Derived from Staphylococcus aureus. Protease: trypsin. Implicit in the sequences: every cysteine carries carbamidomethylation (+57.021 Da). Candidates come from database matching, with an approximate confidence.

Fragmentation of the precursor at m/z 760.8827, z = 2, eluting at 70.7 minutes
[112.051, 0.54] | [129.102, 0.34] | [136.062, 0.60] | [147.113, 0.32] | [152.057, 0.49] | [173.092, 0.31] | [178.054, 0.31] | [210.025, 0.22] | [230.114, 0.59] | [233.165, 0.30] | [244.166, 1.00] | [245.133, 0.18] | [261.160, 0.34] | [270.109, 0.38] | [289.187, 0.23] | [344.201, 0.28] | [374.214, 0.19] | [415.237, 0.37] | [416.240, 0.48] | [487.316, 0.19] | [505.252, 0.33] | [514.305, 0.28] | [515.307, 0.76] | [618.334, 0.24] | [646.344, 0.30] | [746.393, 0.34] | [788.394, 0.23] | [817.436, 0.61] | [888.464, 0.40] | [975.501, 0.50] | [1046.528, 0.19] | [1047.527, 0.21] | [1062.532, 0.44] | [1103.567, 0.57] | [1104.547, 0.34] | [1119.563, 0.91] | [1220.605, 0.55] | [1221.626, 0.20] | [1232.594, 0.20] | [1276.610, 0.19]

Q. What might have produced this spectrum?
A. TAGATGSSAAQIMAQR
Est. probability: 90%

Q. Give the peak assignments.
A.
b2: 173.092
b3: 230.114
y3: 374.214
y4: 505.252
y5: 618.334
y6: 746.393
y7: 817.436
y8: 888.464
y9: 975.501
y10: 1062.532
y11: 1119.563
y12: 1220.605

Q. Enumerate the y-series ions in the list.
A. y3, y4, y5, y6, y7, y8, y9, y10, y11 and y12.